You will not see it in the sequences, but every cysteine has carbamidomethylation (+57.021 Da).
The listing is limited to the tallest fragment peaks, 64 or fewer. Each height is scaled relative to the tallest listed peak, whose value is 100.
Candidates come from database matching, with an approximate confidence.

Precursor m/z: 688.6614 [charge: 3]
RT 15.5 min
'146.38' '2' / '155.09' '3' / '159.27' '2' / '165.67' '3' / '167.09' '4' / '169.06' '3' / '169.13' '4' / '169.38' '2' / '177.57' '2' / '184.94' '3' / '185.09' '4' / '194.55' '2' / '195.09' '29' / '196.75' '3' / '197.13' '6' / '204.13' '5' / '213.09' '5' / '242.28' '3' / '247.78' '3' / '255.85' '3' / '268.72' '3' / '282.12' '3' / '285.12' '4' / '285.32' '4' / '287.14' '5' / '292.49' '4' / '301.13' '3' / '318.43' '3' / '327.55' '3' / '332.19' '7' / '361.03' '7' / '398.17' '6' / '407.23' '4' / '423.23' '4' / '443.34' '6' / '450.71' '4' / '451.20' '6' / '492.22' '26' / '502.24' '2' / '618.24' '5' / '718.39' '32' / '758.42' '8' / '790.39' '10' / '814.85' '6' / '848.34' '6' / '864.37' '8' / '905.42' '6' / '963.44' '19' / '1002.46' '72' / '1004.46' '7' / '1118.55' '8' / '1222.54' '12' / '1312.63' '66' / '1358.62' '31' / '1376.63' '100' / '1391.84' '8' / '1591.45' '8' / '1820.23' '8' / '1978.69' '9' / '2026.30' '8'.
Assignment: GNANGNHQAVVPDGQLCGAGK
Estimated confidence: 90%
PTMs: only the fixed ones | Chemical formula: C83H134N30O30S | Calculated mass: 2062.9603 Da | Protein match: Chitin-binding protein CbpD (cbpD, Q9I589) | Protein's organism: Pseudomonas aeruginosa | Order not fixed by the main ion series: G1-A9, G14-L16, G18-A19, G20-K21
Peak identities:
| m/z | ion |
|---|---|
| 204.13 | y2 |
| 332.19 | y4 |
| 398.17 | int(PDGQ) |
| 451.20 | int(NHQA) |
| 492.22 | y5 |
| 790.39 | y8 |
| 864.37 | b9 |
| 905.42 | y9 |
| 963.44 | b10 |
| 1002.46 | y10 |

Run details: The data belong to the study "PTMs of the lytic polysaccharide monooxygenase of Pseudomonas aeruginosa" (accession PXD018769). Sample: Pseudomonas aeruginosa. The sample: material: purified CbpD protein. The digest was prepared with trypsin. Instrument for these spectra: Q Exactive.